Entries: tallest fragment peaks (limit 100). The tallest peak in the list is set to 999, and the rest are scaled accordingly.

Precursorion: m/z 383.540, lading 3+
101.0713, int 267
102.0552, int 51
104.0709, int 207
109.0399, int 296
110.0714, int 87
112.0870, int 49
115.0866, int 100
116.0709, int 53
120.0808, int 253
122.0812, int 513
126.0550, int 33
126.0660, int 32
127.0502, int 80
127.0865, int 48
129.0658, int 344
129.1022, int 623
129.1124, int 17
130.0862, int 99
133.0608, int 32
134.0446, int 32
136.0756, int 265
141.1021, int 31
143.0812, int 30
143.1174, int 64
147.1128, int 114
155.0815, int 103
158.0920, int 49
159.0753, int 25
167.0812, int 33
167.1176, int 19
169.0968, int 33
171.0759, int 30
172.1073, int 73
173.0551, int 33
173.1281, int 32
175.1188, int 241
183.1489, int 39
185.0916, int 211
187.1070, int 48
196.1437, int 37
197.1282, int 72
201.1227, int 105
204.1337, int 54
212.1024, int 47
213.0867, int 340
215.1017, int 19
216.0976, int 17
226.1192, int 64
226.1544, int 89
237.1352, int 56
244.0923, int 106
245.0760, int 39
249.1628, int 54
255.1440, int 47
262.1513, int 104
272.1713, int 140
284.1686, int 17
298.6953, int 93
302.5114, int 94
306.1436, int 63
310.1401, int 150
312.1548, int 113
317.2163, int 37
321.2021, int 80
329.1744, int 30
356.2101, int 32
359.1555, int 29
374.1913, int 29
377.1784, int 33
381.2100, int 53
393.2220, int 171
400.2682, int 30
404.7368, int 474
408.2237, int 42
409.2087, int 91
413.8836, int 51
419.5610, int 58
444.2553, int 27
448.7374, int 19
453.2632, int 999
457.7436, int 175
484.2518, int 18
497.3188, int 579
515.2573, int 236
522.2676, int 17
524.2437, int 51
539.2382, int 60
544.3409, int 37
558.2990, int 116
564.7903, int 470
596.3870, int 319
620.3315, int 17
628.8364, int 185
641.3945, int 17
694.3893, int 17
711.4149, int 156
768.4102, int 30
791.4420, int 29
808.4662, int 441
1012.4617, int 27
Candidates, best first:
#1 AGDPPDVPKPR: very high
Formula: C50H81N15O16; Monoisotopic mass: 1147.5986 Da; Matched intensity: 42%; Backbone bonds with an ion: 9 of 10; Protein: acetyl-CoA carboxytransferase (D9Q98_004387, A0A9D4YXV7); Location: 55-65; Protein's organism: Chlorella vulgaris; Order not shown by the fragments: A1-G2
Labelled peaks: y1 +R 175.12 | y2 +P 272.17 | y3 +K 400.27 | y4 +P 497.32 | y4(2+) 249.16 | y5 +V 596.39 | y5(2+) 298.70 | y6 +D 711.41 | y6(2+) 356.21 | y7 +P 808.47 | y7(2+) 404.74 | y8(2+) +P 453.26 | y8(3+) 302.51 | b2 +AG 129.07 | b3 +D 244.09 | y1-NH3 158.09 | y2-NH3 255.14 | y6-NH3 694.39 | y7-NH3 791.44 | y8-H2O(2+) 444.26 | a2 101.07 | a3 216.10 | int DPP 310.14 | int PDV 312.15 | int PPDV 409.21 | imm R-NH3 112.09 | imm R 129.11

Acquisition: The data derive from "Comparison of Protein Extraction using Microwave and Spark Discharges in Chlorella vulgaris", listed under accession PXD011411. The sample was prepared from Chlorella vulgaris. Sample details: material: whole cells; treatment: spark discharge; extract: pellet; time: directly processed. Protease: trypsin. Mass spectrometer Q Exactive, fragmentation HCD.